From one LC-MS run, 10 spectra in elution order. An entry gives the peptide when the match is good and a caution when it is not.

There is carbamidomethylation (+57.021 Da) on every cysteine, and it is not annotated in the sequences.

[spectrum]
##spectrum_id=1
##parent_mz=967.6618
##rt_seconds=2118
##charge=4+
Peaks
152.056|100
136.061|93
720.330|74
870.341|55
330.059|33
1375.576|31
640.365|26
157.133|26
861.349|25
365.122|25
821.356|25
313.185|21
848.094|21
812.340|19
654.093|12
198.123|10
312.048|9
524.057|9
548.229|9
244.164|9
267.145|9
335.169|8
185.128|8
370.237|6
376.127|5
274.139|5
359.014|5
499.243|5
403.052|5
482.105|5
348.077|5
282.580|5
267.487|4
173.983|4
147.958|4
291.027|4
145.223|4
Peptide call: none found

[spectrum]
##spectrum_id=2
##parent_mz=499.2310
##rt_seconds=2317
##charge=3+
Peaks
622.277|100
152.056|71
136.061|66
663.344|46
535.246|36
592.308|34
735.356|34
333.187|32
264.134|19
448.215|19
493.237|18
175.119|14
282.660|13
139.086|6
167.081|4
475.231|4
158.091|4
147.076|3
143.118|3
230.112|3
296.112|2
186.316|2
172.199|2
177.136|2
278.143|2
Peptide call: S[Phospho]PPTQVAISSDSAR
Probability: 98%
Interpreted peaks:
y1 175.119
y3 333.187
y4 448.215
y5 535.246
y6 622.277
y7 735.356
y1-NH3 158.091
b2-H3PO4 167.081
b3-H3PO4 264.134
b6-H3PO4 592.308
b7-H3PO4 663.344
internal TQ 230.112

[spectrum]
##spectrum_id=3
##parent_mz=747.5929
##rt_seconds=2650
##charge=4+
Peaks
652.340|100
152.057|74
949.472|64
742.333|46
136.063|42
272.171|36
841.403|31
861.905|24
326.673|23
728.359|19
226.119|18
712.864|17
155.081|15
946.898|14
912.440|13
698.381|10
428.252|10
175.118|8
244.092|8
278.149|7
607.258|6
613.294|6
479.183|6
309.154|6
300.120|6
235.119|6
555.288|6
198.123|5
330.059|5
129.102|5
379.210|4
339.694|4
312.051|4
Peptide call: [Acetyl]-ADANKAEVPGATGGDS[Phospho]PHLQPAEPPGEPR
Probability: 85%
Also possible: anything else (15%)
Interpreted peaks:
y1 175.118
y2 272.171
y5 555.288
y5++ 278.149
y6 652.340
y6++ 326.673
y9 949.472
y13++ 712.864
b3 300.120
b6 613.294
b7 742.333
b8 841.403
y17-H3PO4++ 861.905
y18-H3PO4++ 912.440
b19-H2O++ 946.898
internal PG 155.081
internal QP-CO 198.123
internal QP 226.119
internal PH 235.119
internal HLQ 379.210
internal KAEV 428.252

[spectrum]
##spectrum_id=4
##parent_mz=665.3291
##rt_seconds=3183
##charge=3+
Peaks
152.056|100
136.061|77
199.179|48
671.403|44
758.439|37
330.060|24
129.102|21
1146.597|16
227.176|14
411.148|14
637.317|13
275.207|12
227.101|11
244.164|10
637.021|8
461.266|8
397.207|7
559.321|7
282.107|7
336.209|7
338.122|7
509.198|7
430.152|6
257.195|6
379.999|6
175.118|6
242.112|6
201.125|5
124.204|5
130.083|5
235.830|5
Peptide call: LLS[Phospho]DPELSATESPLADKK
Probability: 90%
Interpreted peaks:
y2 275.207
y4 461.266
y6 671.403
y6++ 336.209
y7 758.439
y11 1146.597
b2 227.176
b4 509.198
y1-H2O 129.102
y2-H2O 257.195
b6-H3PO4 637.317
a2 199.179
internal PLAD 397.207

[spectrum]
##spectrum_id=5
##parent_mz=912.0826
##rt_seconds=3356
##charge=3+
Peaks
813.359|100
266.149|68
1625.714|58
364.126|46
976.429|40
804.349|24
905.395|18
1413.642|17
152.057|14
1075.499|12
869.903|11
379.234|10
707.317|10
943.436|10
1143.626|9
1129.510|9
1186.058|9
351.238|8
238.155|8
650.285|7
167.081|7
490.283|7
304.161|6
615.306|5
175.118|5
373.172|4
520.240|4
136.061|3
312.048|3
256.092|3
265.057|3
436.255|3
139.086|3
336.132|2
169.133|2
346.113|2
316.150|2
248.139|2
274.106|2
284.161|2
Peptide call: GKDSYETSQLDDQSAETHSHKQSR
Probability: 60%
Also possible: anything else (40%)
Interpreted peaks:
y1 175.118
y15++ 869.903
b15 1625.714
b15++ 813.359
b15-H2O++ 804.349

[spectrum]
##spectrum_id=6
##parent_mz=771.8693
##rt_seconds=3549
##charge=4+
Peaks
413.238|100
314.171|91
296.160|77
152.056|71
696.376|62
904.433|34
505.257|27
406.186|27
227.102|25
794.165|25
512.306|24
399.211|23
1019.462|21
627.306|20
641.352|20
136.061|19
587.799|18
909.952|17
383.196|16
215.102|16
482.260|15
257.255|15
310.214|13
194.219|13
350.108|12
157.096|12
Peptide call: [Acetyl]-ATVVVEATEPEPSGSIANPAASTS[Phospho]PSLSHR
Probability: 70%
Also possible: [Acetyl]-ATVVVEATEPEPSGSIANPAAS[Phospho]TSPSLSHR (5%); [Acetyl]-ATVVVEATEPEPSGS[Phospho]IANPAASTSPSLSHR (5%); anything else (20%)
Interpreted peaks, assuming the first:
y3 399.211
y6 696.376
b2 215.102
b3 314.171
b4 413.238
b5 512.306
b6 641.352
y19-H3PO4++ 909.952
b3-H2O 296.160
internal EP 227.102

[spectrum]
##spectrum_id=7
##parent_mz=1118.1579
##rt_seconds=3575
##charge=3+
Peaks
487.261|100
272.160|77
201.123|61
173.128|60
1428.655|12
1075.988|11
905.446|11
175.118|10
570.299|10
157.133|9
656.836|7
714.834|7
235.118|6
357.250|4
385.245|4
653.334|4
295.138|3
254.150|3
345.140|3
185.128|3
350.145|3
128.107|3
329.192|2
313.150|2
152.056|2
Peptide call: TVAIS[Phospho]DAAQLPHDYCTTPGGTLFSTT[Phospho]PGGTR
Probability: 25%
Also possible: TVAISDAAQLPHDYCTT[Phospho]PGGTLFSTT[Phospho]PGGTR (25%); TVAISDAAQLPHDY[Phospho]CTTPGGTLFSTT[Phospho]PGGTR (10%); TVAISDAAQLPHDYCT[Phospho]TPGGTLFSTT[Phospho]PGGTR (5%); anything else (35%)
Interpreted peaks, assuming the first:
y1 175.118
y5 487.261
y14 1428.655
y14++ 714.834
b2 201.123
b3 272.160
b4 385.245
y6-H3PO4 570.299
y9-H3PO4 905.446
b3-H2O 254.150
a2 173.128
a4 357.250
internal AI-CO 157.133
internal AI 185.128
internal PH 235.118
internal TPGG 313.150
internal PHD 350.145

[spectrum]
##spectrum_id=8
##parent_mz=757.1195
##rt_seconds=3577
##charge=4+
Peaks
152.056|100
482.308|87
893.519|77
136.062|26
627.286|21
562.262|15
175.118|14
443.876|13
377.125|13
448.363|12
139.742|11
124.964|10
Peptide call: FGGEHVPNS[Phospho]PFQVTALAGDQPSVQPPLR
Probability: 55%
Also possible: anything else (45%)
Interpreted peaks:
y1 175.118
y4 482.308
y8 893.519
b6 627.286

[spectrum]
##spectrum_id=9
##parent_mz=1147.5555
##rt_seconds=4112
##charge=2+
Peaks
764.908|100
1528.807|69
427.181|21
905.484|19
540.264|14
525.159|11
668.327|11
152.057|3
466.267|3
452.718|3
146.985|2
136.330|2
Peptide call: S[Phospho]IEDLQPPSALSAPFTNSLAR
Probability: 60%
Also possible: anything else (40%)
Interpreted peaks:
y8 905.484
y15 1528.807
y15++ 764.908
b4 525.159
b4-H3PO4 427.181
b5-H3PO4 540.264
b6-H3PO4 668.327
internal PPSAL 466.267

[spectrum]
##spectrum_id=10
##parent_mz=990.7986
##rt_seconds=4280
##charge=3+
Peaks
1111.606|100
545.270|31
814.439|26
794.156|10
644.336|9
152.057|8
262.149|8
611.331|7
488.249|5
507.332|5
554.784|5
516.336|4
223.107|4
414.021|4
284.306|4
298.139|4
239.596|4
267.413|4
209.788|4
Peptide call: SY[Phospho]VSEPELATLSGDMAQPSLGLVGPESR
Probability: 15%
Also possible: S[Phospho]YVSEPELATLSGDMAQPSLGLVGPESR (15%); SYVS[Phospho]EPELATLSGDMAQPSLGLVGPESR (15%); SYVSEPELATLS[Phospho]GDMAQPSLGLVGPESR (10%); anything else (45%)
Interpreted peaks, assuming the first:
y2 262.149
y4 488.249
y5 545.270
y6 644.336
y8 814.439
y11 1111.606
y12-H2O++ 611.331

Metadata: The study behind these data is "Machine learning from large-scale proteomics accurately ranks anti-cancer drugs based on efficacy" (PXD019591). In terms of species, the sample is from Homo sapiens. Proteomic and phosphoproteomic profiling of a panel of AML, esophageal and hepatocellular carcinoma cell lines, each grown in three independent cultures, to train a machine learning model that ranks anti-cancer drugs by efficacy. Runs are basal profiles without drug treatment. Experimental condition: material: cancer cell line. The digesting enzyme was trypsin. Note that the instrument was Q Exactive Plus.